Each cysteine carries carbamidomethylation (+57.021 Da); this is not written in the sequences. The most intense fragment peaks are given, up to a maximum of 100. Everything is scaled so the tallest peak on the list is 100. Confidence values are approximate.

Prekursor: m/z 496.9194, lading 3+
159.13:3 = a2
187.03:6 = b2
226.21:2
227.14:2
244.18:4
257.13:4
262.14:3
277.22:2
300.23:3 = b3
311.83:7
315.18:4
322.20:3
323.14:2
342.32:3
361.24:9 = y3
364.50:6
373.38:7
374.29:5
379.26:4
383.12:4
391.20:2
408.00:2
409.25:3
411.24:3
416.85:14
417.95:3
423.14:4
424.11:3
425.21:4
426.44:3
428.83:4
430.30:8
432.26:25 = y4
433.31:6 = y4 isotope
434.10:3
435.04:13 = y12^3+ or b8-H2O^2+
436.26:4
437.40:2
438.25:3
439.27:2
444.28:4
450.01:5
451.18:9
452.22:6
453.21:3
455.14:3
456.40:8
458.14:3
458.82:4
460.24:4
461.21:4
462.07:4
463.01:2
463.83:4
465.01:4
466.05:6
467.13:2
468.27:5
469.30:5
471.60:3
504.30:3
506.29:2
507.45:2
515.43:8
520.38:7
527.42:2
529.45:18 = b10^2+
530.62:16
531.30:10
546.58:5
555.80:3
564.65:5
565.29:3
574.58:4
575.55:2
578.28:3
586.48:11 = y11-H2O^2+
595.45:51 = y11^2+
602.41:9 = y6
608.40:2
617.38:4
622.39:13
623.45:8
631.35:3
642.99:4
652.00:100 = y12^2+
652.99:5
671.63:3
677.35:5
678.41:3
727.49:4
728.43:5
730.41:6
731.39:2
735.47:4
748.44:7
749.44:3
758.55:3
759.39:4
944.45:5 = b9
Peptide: DALETHGYGLASVR [secure]
Chemical formula: C64H101N19O22; Bond coverage: 6 of 13; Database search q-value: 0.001; Taxon: Trypanosoma cruzi; Order not shown by the fragments: D1-A2, E4-Y8, S12-R14

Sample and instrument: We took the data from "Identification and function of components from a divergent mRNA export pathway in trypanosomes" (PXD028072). The sample was sourced from Trypanosoma cruzi Dm28c. The sample: strain: Dm28c; genotype: wild type. The protease here was trypsin. The mass spectrometer was LTQ Orbitrap XL ETD. Low-resolution MS/MS; allow 0.5 m/z on fragment masses.